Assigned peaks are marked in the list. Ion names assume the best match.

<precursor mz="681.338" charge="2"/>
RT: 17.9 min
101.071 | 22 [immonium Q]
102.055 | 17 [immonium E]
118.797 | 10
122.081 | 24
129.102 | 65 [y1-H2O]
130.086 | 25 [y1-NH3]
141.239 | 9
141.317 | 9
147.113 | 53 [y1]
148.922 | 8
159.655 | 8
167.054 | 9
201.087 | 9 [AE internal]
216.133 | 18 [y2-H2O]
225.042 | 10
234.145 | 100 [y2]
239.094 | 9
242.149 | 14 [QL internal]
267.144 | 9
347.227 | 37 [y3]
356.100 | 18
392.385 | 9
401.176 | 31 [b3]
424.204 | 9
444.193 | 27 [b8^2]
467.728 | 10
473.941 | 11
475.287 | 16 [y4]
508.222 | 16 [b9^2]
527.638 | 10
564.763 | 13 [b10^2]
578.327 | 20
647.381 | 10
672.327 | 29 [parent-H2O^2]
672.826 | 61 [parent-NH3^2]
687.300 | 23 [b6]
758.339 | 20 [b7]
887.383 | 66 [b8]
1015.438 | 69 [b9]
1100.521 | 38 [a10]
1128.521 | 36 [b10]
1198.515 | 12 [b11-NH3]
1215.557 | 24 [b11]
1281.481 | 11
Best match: REDQASAEQLSK [0.99]
Chemical formula: C54H92N18O23
Monoisotopic mass: 1360.6583 Da
Bonds covered: 7 of 11
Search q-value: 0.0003
From protein: Uncharacterized protein (AXG93_2278s1080, A0A176WG27)
Location: 171-182
Species: Marchantia polymorpha
Measured neutral mass: 1360.661 Da
Order taken from the database: R1-D3, Q4-S6

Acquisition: The biological source of the sample is Marchantia polymorpha. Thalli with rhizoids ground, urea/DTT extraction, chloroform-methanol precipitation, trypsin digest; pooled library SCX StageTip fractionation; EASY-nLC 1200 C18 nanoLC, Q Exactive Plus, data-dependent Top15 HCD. Protein cleavage by trypsin. Which instrument and fragmentation? Q Exactive Plus and HCD.